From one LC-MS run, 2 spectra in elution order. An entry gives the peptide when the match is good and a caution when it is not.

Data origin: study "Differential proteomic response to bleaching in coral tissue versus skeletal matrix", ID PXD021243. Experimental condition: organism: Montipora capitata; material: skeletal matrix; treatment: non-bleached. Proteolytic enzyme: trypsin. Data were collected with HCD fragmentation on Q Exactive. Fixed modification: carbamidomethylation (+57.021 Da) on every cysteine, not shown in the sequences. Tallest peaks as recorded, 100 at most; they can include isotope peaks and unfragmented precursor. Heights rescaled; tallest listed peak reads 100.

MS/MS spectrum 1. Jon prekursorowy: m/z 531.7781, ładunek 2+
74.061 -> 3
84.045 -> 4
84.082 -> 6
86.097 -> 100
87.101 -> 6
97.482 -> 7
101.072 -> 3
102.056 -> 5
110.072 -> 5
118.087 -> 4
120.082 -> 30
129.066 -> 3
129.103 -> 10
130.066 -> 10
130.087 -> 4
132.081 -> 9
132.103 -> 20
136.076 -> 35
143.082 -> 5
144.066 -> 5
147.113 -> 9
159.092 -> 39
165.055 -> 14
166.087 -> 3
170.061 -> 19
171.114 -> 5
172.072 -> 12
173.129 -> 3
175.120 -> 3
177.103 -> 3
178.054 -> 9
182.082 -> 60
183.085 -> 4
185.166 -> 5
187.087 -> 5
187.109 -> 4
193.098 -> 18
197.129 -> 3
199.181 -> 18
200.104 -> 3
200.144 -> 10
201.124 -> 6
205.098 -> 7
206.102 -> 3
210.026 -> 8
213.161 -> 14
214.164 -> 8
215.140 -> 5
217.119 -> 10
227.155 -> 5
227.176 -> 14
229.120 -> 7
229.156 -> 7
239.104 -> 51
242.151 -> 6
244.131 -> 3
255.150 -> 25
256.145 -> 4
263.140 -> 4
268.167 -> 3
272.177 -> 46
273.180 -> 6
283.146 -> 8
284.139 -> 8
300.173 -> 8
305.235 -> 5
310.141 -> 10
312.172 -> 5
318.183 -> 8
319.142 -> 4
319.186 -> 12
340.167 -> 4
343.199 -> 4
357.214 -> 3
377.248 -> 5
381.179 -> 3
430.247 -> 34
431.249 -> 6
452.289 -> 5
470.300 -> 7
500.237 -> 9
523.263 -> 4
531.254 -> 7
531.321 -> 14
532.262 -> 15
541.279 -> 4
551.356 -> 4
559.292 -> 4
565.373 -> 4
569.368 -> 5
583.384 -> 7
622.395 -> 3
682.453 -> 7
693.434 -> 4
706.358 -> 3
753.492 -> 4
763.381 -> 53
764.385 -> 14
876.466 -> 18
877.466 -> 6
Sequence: WLGFEPWK
Probability: 99%
Assigned peaks: 84.05 imm(E-H2O); 84.08 imm(K-NH3); 86.10 imm(L/I); 87.10 imm(L/I) M+1; 102.06 imm(E); 120.08 imm(F); 129.10 y1-H2O; 130.09 y1-NH3; 147.11 y1; 159.09 imm(W); 272.18 a2; 273.18 a2 M+1; 300.17 b2; 318.18 internal LGF; 430.25 y3; 431.25 y3 M+1; 523.26 precursor-NH3(2+); 541.28 y4-H2O; 559.29 y4; 706.36 y5; 763.38 y6; 764.39 y6 M+1; 876.47 y7; 877.47 y7 M+1

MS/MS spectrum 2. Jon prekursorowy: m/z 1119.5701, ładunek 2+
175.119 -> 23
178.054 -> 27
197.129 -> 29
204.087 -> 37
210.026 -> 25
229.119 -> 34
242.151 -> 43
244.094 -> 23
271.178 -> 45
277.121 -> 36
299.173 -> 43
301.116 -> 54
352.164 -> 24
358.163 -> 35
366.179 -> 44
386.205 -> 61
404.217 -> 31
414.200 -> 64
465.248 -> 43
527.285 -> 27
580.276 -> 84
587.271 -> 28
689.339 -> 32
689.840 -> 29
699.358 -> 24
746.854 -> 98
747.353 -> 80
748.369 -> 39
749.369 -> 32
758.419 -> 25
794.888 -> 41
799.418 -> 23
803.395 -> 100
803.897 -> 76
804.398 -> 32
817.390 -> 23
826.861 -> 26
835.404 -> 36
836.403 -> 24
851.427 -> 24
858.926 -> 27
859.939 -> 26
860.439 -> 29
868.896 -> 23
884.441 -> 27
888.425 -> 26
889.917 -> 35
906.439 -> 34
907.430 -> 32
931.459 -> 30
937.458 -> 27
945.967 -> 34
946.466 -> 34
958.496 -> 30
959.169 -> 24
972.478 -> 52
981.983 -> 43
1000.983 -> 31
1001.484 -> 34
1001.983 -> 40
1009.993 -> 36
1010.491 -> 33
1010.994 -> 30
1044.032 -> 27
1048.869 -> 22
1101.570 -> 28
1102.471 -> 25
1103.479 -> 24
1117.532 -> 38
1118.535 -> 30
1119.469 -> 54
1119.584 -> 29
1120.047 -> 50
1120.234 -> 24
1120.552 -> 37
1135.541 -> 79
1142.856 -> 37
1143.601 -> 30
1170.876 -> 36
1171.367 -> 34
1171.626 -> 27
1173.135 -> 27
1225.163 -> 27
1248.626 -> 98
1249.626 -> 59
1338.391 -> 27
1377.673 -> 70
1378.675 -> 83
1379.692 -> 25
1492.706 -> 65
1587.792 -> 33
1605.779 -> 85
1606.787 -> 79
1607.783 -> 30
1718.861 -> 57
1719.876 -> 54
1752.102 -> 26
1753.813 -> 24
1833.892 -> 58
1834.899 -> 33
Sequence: unidentified